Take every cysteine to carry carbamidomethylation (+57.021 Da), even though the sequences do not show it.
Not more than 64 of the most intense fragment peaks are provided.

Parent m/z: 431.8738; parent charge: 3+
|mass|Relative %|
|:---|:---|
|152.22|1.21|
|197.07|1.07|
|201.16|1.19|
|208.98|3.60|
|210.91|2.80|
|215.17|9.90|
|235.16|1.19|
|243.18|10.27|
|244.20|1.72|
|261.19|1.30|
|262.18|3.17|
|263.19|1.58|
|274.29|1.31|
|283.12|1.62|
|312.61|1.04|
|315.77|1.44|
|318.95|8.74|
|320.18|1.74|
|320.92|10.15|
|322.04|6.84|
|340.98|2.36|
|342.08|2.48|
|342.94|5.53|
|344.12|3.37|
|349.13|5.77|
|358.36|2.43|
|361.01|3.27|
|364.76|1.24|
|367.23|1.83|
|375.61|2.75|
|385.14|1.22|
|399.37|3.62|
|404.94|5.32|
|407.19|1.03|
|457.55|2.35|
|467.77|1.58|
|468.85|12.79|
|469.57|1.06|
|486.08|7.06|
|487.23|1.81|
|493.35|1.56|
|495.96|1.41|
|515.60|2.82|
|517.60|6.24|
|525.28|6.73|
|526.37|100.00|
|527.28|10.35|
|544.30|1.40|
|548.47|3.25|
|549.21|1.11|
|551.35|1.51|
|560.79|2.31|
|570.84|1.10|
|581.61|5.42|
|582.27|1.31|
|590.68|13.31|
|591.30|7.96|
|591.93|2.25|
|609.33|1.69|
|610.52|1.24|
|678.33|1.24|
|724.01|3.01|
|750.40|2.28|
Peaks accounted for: y5 = 486.08, b6 or b11 2+ = 468.85, y5 13C = 487.23
Putative IDs:
* GDAGPAGPKGEPGSP	fairly high
Chemical formula: C54H84N16O21
Calculated monoisotopic mass: 1292.5997 Da
Intensity explained: 7%
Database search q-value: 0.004
From protein: Collagen alpha-1(I) chain (COL1A1, P02452)
Peptide ends: one end was not made by the enzyme

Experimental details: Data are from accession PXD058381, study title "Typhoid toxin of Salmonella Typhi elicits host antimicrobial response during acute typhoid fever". The sample derives from Homo sapiens. Experimental condition: material: blood plasma, immunodepleted of 14 abundant proteins. Digestion protease: trypsin. Acquired on LTQ Orbitrap Elite with CID. Fragments were measured at unit resolution, so match them within 0.5 m/z.